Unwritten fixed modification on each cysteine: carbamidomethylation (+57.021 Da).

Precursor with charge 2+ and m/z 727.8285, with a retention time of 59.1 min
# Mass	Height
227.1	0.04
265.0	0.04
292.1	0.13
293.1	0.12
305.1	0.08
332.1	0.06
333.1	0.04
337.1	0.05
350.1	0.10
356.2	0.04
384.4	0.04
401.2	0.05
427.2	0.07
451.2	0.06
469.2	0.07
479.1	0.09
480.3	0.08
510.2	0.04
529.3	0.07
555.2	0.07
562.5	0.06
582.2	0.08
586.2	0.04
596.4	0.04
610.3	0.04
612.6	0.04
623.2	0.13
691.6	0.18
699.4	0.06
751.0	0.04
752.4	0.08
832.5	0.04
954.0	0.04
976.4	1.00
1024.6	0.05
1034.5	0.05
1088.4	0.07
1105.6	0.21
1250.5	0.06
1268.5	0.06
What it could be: {"SVYQ(deam)PQQCMNAK": "firm, 99%"}
Chemical formula: C60H95N17O21S2; Monoisotopic mass: 1453.6330 Da; Error: +6.5 ppm; Share of listed intensity explained: 49%; Cleavages seen: 4 of 11; Taxon: Leishmania donovani
Annotated peaks: 623.2 is y5 | 976.4 is y8 | 1105.6 is y9 | 1268.5 is y10 | 350.1 is b3 | 479.1 is b4 | 832.5 is b7 | 1088.4 is y9-NH3 | 1250.5 is y10-H2O | 451.2 is a4

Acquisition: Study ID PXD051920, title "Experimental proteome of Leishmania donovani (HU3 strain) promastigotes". Species of origin: Leishmania donovani. Recorded for this sample: strain: HU3; material: promastigote cells; time: mid-logarithmic growth phase; medium: RPMI with 10% fetal bovine serum and hemin. enzyme=trypsin. Run on LTQ Orbitrap Velos. MS2 resolution: low (0.5 m/z tolerance).